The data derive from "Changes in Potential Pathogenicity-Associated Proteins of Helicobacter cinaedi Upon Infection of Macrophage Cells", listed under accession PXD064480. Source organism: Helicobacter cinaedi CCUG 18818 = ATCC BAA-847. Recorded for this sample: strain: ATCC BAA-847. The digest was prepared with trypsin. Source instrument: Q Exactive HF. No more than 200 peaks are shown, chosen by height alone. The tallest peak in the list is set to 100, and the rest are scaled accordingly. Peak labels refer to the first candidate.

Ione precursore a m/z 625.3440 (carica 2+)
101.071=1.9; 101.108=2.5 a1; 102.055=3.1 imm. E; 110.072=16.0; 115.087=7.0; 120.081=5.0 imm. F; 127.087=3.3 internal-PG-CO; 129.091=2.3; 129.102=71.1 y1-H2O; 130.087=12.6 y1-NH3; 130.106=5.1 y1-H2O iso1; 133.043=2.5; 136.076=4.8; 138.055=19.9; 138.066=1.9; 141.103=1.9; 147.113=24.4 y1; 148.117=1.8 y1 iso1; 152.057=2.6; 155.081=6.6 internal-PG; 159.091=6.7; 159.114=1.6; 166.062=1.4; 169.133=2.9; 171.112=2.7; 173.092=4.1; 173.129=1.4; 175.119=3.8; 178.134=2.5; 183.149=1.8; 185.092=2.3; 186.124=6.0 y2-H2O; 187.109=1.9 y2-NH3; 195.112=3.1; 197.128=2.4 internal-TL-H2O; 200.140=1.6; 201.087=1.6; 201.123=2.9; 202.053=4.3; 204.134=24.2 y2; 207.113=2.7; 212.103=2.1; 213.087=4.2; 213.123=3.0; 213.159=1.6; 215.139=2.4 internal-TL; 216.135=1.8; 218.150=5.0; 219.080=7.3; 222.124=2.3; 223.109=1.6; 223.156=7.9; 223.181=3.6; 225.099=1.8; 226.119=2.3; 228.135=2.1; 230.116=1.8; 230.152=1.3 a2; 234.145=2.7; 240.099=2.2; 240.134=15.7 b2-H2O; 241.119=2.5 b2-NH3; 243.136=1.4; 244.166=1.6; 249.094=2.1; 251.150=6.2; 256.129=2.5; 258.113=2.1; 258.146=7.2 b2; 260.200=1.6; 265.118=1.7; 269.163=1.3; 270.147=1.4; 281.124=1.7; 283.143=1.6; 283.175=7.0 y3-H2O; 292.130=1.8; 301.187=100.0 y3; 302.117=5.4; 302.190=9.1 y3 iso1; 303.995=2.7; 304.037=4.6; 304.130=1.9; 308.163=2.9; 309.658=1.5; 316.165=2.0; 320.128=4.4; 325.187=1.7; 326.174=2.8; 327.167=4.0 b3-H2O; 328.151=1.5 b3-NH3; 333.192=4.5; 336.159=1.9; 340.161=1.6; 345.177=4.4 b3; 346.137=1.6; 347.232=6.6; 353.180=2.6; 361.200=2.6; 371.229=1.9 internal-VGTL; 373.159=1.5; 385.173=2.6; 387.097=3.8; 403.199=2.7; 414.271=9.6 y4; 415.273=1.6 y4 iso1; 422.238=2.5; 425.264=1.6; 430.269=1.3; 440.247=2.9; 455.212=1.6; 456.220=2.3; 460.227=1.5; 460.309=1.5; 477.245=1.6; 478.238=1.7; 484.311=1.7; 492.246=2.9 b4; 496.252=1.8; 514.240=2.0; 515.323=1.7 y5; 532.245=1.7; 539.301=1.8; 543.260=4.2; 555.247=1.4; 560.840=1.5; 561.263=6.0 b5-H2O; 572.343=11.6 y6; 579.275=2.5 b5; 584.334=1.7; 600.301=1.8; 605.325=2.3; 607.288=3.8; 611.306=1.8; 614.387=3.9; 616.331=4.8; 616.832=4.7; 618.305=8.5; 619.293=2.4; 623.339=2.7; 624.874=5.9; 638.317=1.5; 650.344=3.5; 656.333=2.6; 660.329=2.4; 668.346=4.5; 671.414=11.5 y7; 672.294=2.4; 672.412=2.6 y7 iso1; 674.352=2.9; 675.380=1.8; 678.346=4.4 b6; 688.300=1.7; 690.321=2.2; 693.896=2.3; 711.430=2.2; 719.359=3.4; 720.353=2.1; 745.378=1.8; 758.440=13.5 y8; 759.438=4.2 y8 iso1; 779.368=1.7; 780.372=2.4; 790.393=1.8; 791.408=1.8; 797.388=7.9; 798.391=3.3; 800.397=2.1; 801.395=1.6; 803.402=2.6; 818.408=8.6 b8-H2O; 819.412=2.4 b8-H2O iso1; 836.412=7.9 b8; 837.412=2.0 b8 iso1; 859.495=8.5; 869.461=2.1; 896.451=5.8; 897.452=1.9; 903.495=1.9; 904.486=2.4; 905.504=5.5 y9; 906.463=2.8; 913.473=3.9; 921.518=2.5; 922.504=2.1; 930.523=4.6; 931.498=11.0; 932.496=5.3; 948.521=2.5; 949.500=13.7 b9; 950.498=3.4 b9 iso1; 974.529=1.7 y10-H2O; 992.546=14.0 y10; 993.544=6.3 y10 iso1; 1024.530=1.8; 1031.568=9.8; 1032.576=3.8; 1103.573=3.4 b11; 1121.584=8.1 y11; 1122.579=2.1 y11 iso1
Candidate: KESFSVGTLPGK
How sure: 0.99
Monoisotopic mass: 1248.6714 Da | Bond coverage: 11 of 11 | Protein: DNA gyrase subunit B (gyrB, A0AAI8QI99)